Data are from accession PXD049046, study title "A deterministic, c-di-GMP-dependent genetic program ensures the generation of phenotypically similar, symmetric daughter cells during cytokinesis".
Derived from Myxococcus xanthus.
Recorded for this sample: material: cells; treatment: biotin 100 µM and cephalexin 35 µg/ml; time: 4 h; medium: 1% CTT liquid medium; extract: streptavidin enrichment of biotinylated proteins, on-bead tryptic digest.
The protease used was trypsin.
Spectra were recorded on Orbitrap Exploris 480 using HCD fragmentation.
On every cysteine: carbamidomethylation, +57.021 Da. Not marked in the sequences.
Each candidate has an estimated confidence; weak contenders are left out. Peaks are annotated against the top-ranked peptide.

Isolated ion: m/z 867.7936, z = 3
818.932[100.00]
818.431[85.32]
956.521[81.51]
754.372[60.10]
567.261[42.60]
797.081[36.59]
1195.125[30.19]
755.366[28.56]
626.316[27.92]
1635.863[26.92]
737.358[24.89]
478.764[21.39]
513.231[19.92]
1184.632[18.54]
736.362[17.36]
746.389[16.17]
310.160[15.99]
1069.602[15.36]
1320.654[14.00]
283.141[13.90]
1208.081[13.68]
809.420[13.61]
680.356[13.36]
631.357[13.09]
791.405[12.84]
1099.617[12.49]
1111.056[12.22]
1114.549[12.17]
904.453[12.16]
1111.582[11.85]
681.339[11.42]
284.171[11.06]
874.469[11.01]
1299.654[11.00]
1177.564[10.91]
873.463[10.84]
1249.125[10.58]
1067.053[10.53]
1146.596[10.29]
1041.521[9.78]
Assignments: 283.141 = internal PAN | 284.171 = y2 | 478.764 = y8++ | 513.231 = internal PANTE | 567.261 = internal PK[+226.0776]D | 626.316 = internal PANTEL | 631.357 = y5 | 746.389 = y6 | 797.081 = y19+++ | 809.420 = y12-H2O++ | 818.431 = y12++ | 818.932 = y12++ isotope | 873.463 = y13-H2O++ | 956.521 = y8 | 1069.602 = y9 | 1111.056 = y17++ | 1146.596 = y18++ | 1184.632 = y10 | 1195.125 = y19++ | 1635.863 = y12
Peptide call: LVPANTELQPK[+226.0776]DLPIDSLFHK
Confidence: 90%
Runners-up: n/a
Modified residues: biotinylation on K11
Mass error: -3.2 ppm
Cleavages seen: 10 of 20
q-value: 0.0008
Protein: Uncharacterized protein (HNV28_18845, A0A4Y6C6Y9)
Residues: 137-157
Order not shown by the fragments: L1-V2, N5-Q9, P10-K11, P14-I15, S17-F19, H20-K21